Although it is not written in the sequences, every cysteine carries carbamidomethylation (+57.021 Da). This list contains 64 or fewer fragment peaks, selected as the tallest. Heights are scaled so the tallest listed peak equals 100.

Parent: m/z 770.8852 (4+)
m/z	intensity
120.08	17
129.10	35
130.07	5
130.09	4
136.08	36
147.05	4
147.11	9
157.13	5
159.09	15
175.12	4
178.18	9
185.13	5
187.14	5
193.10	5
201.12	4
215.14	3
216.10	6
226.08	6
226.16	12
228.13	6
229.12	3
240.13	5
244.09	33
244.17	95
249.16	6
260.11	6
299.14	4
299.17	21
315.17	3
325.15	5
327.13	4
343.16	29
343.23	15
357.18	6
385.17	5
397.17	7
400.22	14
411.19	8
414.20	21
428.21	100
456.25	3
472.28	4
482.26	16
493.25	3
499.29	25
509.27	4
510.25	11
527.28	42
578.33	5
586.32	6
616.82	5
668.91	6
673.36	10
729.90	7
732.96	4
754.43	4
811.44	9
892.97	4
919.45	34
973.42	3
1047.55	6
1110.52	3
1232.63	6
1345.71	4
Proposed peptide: GYKFLNTNGDWYYILGQKPEDGGGFLK
Confidence: 90%
Other possibilities: none close
PTMs: none | Mass error: +1.2 ppm | Bonds covered: 10 of 26 | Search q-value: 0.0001 | Neutral mass: 3079.512 Da | Residues the ladder does not order: G1-D10, G16-Q17, P19-D21, G22-L26
Peaks accounted for:
120.08	17	Imm-F
129.10	35	y(1)-H2O+
130.07	5	?
130.09	4	y(1)-NH3+
136.08	36	Imm-Y
147.05	4	?
147.11	9	y(1)+
157.13	5	?
159.09	15	Imm-W
175.12	4	?
178.18	9	?
185.13	5	?
187.14	5	?
193.10	5	a(2)+
201.12	4	?
215.14	3	?
216.10	6	?
226.08	6	?
226.16	12	?
228.13	6	?
229.12	3	?
240.13	5	?
244.09	33	?
244.17	95	?
249.16	6	?
260.11	6	?
299.14	4	?
299.17	21	int. LGQ
315.17	3	?
325.15	5	?
327.13	4	?
343.16	29	?
343.23	15	?
357.18	6	?
385.17	5	?
397.17	7	?
400.22	14	?
411.19	8	?
414.20	21	?
428.21	100	?
456.25	3	?
472.28	4	?
482.26	16	?
493.25	3	?
499.29	25	?
509.27	4	?
510.25	11	?
527.28	42	?
578.33	5	y(6)+
586.32	6	?
616.82	5	y(12)++
668.91	6	?
673.36	10	y(13)++
729.90	7	y(14)++
732.96	4	?
754.43	4	?
811.44	9	y(15)++
892.97	4	y(16)++
919.45	34	y(9)+
973.42	3	?
1047.55	6	y(10)+
1110.52	3	b(10)+
1232.63	6	y(12)+
1345.71	4	y(13)+

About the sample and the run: Digestion: trypsin. MS/MS on Orbitrap Fusion Lumos, fragmentation by HCD.